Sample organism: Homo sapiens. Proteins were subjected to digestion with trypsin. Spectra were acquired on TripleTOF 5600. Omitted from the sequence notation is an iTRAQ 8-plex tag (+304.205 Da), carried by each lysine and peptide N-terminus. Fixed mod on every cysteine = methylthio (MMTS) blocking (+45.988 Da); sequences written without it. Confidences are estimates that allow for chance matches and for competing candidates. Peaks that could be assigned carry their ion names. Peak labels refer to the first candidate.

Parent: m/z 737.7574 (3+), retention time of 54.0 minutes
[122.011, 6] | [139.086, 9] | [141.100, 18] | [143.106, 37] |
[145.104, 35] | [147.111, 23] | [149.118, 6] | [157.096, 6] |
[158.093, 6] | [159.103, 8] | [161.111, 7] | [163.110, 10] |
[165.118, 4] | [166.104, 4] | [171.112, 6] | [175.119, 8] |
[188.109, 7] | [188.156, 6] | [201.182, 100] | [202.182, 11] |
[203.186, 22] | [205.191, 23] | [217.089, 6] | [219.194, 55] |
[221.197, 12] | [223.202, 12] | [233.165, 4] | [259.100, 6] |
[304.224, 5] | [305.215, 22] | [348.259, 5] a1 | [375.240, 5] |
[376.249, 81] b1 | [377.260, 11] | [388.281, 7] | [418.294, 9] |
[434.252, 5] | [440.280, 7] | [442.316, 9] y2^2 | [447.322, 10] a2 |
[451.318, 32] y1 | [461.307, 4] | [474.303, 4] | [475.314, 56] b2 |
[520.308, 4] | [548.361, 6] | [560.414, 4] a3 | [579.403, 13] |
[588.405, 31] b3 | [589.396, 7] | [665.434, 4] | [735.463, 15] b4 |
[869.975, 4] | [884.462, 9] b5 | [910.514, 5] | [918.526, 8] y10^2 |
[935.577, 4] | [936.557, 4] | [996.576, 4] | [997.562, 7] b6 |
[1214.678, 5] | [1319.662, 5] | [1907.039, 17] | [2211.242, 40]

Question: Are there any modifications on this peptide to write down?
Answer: Nope.

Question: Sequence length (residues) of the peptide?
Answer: The peptide has 11 residues.

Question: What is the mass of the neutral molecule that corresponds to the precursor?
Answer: Multiplying (m/z − 1.00728) by 3 gives a neutral mass of 2210.250 Da.

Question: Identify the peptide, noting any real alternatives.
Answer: AVLFCLSEDKK (high)

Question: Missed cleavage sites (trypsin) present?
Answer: The sequence shows 1: after K10.

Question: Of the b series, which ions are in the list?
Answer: b1, b2, b3, b4, b5 and b6.

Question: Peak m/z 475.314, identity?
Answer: m/z: 475.314 | Ion: b2 | Description: the first 2 residues (AV), charge 1+

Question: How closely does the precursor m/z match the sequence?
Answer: A theoretical m/z of 737.7596 puts the error at -3.0 ppm.